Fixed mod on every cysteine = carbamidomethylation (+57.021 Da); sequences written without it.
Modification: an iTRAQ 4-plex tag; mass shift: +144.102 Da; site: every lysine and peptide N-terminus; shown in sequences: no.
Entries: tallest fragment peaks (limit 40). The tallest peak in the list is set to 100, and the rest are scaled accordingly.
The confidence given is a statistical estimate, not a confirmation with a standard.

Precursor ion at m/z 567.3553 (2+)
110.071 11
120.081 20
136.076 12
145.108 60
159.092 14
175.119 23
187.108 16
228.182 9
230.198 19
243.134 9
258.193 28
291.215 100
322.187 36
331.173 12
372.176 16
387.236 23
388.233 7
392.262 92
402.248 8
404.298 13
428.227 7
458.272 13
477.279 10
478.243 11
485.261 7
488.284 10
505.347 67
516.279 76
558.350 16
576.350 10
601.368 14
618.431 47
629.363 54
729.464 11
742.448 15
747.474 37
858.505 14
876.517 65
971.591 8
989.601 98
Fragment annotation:
  291.215 y1
  392.262 y2
  505.347 y3
  618.431 y4
  747.474 y5
  876.517 y6
  258.193 b1
  387.236 b2
  516.279 b3
  629.363 b4
  742.448 b5
  729.464 y5-H2O
  858.505 y6-H2O
  230.198 a1
  488.284 a3
  601.368 a4
  558.350 parent-H2O 2+
  243.134 internal EL
  372.176 internal EEL
  485.261 internal EELL
  145.108 whole tag
Suggested sequence: LEELLTK (0.50); LEELITK (0.50)
Neutral mass: 1132.696 Da

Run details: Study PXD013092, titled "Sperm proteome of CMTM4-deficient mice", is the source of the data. Organism of origin: Mus musculus. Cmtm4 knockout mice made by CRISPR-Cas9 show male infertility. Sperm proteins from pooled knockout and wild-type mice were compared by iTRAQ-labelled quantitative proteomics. The sample: material: sperm; itraq mix: Cmtm4 knockout and wild type. Proteins were subjected to digestion with trypsin. Which instrument? Q Exactive.